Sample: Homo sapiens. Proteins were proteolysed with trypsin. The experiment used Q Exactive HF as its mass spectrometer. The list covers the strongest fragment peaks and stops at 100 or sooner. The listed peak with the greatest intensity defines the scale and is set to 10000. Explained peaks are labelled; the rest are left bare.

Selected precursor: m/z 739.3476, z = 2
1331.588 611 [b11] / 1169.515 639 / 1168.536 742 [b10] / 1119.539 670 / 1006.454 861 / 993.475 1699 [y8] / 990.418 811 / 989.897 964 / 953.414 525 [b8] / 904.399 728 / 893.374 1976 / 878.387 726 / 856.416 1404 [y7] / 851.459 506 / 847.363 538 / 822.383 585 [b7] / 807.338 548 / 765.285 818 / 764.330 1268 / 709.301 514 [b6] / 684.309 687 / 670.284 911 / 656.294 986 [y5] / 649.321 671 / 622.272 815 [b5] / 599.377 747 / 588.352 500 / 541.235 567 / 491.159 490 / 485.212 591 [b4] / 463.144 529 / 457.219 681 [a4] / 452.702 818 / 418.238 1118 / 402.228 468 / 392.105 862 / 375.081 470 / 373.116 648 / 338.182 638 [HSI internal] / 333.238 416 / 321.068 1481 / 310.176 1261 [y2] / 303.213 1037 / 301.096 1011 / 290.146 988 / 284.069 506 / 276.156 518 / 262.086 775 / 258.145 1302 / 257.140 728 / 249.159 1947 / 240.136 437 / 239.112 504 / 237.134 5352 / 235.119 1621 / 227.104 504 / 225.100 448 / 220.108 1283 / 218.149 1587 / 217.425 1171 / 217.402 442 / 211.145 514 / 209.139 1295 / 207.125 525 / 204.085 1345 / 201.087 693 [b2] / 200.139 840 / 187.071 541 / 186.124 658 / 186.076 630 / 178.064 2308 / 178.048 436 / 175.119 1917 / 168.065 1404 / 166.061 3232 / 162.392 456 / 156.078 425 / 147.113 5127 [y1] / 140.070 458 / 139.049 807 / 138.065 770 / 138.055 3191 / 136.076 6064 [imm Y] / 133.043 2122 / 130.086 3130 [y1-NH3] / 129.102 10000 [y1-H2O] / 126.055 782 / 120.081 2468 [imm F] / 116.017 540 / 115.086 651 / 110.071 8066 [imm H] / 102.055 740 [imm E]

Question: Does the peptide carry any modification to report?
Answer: No, there is none to report.

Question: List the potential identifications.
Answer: AEFHHSIMSQYK 99%

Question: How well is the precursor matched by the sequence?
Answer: Theoretical m/z 739.3483; mass error -0.9 ppm.

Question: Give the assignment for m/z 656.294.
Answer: At m/z 656.294 the ion is y5, which denotes the last 5 residues (MSQYK), charge 1+.

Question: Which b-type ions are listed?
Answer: b2, b4, b5, b6, b7, b8, b10 and b11.